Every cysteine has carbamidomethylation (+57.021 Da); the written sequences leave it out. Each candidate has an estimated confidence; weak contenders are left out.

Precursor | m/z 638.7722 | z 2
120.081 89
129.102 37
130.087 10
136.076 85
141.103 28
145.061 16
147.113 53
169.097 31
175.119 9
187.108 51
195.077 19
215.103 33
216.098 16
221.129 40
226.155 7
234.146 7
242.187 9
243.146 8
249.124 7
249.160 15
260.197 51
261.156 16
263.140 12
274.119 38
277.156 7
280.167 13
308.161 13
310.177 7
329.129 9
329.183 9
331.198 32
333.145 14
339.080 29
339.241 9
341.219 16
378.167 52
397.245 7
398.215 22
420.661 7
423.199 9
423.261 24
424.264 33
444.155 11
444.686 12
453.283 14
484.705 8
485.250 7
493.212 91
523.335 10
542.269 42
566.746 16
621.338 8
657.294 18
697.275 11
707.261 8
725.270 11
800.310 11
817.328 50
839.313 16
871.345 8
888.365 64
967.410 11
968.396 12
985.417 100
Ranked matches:
* [Carbamyl]-TFPACDGSHNK, firm, 99%
Chemical formula: C52H77N17O19S
Calculated mass: 1275.5302 Da
Mass error: -0.3 ppm
Protein: CDGSH iron-sulfur domain-containing protein 2 (CISD2, Q8N5K1)
Protein positions: 106-116
Observed mass: 1275.530 Da
Labelled peaks: imm F at 120.081; y1-H2O at 129.102; y1-NH3 at 130.087; int. PA-CO at 141.103; b1 at 145.061; y1 at 147.113; int. PA at 169.097; y2-H2O at 243.146; y2 at 261.156; b2-H2O at 274.119; int. PAC at 329.129; y3 at 398.215; int. PACD at 444.155; y8 2+ at 444.686; y4 at 485.250; y9 2+ at 493.212; y5 at 542.269; y10 2+ at 566.746; y6 at 657.294; y7 at 817.328; y8-NH3 at 871.345; y8 at 888.365; y9-H2O at 967.410; y9-NH3 at 968.396; y9 at 985.417

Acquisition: Sample source (organism): Homo sapiens. Experimental condition: clinical group: histologically normal; time: adult; material: monocytes; extract: basic reversed-phase peptide fractionation; method: basic reversed-phase fractionation, LTQ Orbitrap Elite; fraction: 15. Digestion enzyme: trypsin. For these spectra the fragmentation method was HCD.